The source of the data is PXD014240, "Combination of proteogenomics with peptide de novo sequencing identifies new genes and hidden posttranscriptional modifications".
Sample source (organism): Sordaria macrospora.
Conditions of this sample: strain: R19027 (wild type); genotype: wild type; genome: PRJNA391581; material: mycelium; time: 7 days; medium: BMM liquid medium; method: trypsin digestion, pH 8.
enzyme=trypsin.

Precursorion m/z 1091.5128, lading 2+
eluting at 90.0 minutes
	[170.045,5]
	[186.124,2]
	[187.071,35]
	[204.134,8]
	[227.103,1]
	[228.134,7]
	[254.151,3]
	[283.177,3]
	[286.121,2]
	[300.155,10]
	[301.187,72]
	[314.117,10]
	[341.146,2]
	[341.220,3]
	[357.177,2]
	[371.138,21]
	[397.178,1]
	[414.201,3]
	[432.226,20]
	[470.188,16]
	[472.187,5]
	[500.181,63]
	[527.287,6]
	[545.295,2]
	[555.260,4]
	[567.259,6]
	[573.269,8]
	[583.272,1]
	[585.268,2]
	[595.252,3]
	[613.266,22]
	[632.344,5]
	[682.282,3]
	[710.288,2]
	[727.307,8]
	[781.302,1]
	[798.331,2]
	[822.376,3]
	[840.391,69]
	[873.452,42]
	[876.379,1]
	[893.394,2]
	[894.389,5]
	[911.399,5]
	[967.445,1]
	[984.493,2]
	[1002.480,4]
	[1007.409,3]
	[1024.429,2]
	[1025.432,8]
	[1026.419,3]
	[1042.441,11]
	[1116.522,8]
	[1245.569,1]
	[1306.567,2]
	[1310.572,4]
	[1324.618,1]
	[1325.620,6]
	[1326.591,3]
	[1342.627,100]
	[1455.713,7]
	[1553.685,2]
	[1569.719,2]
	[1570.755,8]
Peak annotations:
204.134: y(2) +GK
301.187: y(3) +P
432.226: y(4) +M
632.344: y(6) +SI
873.452: y(9) +PGS
1245.569: y(12) +ENE
1342.627: y(13) +P
1455.713: y(14) +L
314.117: b(3) +C[Pyro-carbamidomethyl]GL
371.138: b(4) +G
500.181: b(5) +E
613.266: b(6) +L
727.307: b(7) +N
840.391: b(8) +L
186.124: y(2)-H2O
283.177: y(3)-H2O
1324.618: y(13)-H2O
595.252: b(6)-H2O
710.288: b(7)-NH3
822.376: b(8)-H2O
286.121: a(3)
472.187: a(5)
585.268: a(6)
187.071: internal GE
227.103: internal PE
228.134: internal LN
300.155: internal LGE
341.146: internal PEN
341.220: internal LNL
357.177: internal ELN
414.201: internal GELN
470.188: internal PENE
573.269: internal PGSSIM
Possible identities:
1. C[Pyro-carbamidomethyl]GLGELNLPENEPGSSIMPGK (0.70)
Observed mass: 2181.011 Da